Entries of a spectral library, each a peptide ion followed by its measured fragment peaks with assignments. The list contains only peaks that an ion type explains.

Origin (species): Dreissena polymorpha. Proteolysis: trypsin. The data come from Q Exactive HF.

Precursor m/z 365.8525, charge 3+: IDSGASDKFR
	84.08 -> 11 "imm K-NH3"
	86.10 -> 100 "imm L/I"
	88.04 -> 3 "imm D"
	101.07 -> 5 "internal GA-CO"
	117.07 -> 3 "internal SG-CO"
	120.08 -> 3 "imm F"
	129.07 -> 9 "internal GA"
	145.06 -> 9 "internal SG"
	175.12 -> 16 "y(1)"
	201.12 -> 9 "a(2)"
	322.19 -> 6 "y(2)"
	326.67 -> 6 "y(5)++"
	362.19 -> 4 "y(6)++"
	390.70 -> 8 "y(7)++"
	434.22 -> 10 "y(8)++"
	450.28 -> 12 "y(3)"
	565.31 -> 8 "y(4)"
	652.34 -> 21 "y(5)"
	723.37 -> 9 "y(6)"
	780.40 -> 12 "y(7)"
How sure: 0.99

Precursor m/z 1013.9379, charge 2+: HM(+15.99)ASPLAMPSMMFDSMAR
	175.12 -> 37 "y(1)"
	219.08 -> 12 "internal M(+15.99)A"
	221.10 -> 39 "b(2)-CH4SO"
	282.18 -> 5 "internal PLA"
	285.10 -> 39 "b(2)"
	292.14 -> 14 "b(3)-CH4SO"
	356.14 -> 11 "b(3)"
	379.17 -> 19 "b(4)-CH4SO"
	425.16 -> 18 "b(4)-H2O"
	443.17 -> 24 "b(4)"
	464.23 -> 47 "y(4)"
	589.31 -> 6 "b(6)-CH4SO"
	660.34 -> 6 "b(7)-CH4SO"
	724.34 -> 10 "b(7)"
	791.39 -> 20 "b(8)-CH4SO"
	855.39 -> 6 "b(8)"
	981.94 -> 21 "precursor-CH4SO++"
	1172.49 -> 100 "y(10)"
	1303.53 -> 34 "y(11)"
	1374.57 -> 32 "y(12)"
	1584.70 -> 97 "y(14)"
	1742.78 -> 56 "y(16)"
	1825.82 -> 12 "y(17)-CH4SO"
How sure: 0.99